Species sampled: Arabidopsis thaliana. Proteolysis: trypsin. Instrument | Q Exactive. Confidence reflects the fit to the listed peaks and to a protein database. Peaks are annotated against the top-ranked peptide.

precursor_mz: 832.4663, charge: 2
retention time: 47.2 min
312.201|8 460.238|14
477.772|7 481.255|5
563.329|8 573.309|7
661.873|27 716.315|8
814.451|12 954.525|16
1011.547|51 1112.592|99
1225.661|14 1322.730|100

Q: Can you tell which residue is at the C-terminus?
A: It is arginine (R).

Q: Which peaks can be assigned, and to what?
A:
* 563.329 = y(5)
* 477.772 = y(8)²⁺ +PFF
* 1011.547 = y(9) +G
* 1112.592 = y(10) +T
* 1225.661 = y(11) +I
* 1322.730 = y(12) +P
* 661.873 = y(12)²⁺
* 954.525 = b(9)

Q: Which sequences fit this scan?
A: EVLPITGPFFVAAFR (firm)

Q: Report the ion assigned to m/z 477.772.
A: It is y(8)²⁺ at m/z 477.772: the last 8 residues (PFFVAAFR), charge 2+.

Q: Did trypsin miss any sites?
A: No missed sites.